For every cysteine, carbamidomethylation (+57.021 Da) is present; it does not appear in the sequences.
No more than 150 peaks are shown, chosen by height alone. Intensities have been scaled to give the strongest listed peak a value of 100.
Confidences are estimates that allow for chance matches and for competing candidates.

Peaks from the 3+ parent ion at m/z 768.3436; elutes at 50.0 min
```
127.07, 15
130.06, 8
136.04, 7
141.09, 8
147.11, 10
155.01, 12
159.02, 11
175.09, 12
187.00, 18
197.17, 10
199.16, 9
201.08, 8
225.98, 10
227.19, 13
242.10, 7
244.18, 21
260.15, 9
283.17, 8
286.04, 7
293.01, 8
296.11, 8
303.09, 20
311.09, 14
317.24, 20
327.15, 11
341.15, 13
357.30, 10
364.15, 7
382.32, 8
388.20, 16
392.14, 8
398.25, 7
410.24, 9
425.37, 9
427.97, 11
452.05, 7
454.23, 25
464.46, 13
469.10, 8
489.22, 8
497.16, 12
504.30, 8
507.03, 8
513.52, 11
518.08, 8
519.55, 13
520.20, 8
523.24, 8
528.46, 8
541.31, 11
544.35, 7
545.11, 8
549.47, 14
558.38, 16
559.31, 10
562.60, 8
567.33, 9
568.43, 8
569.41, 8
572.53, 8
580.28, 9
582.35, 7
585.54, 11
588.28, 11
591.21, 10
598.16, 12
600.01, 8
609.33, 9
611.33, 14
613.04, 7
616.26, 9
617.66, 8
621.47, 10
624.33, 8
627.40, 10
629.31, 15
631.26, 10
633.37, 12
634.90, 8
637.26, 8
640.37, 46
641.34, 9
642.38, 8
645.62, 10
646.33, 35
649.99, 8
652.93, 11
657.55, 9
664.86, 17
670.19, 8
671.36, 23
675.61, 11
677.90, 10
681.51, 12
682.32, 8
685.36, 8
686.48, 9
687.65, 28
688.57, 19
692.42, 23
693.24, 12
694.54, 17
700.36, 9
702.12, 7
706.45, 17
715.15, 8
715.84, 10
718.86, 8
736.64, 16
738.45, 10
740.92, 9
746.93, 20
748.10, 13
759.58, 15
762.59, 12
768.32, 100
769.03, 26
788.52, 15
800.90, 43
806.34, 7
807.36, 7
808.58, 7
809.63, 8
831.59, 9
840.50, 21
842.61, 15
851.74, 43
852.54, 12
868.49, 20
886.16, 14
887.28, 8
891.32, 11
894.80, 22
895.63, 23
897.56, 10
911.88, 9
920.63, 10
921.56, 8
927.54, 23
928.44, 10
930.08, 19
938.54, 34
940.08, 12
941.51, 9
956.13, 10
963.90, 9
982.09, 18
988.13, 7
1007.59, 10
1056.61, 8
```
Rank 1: ADGPSSSTGNGDSNESSIWHGLK
Chance of being right: 0.99
Formula: C94H143N29O39
Error: -0.4 ppm
Backbone bonds with an ion: 17 of 22
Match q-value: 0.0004
Protein match: Hemolysin family protein (N4G62_08875, A0ABU5LQD5)
Labelled peaks: 147.11 (y1) | 260.15 (y2) | 317.24 (y3) | 454.23 (y4) | 640.37 (y5) | 840.50 (y7) | 927.54 (y8) | 1056.61 (y9) | 629.31 (y11++) | 800.90 (y15++) | 851.74 (y16++) | 894.80 (y17++) | 938.54 (y18++) | 982.09 (y19++) | 687.65 (y20+++) | 187.00 (b2) | 244.18 (b3) | 341.15 (b4) | 567.33 (b13++) | 624.33 (b14++) | 410.24 (b5-H2O) | 558.38 (b13-H2O++) | 641.34 (y5 M+1) | 928.44 (y8 M+1)

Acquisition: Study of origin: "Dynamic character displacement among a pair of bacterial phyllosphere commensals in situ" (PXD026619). The study's record names Rhizobium sp. Leaf68 and Sphingomonas sp. Leaf257. Cleavage enzyme: trypsin. Fragmentation by HCD; spectra measured on Orbitrap Fusion. Fragment m/z values are accurate only to about 0.5.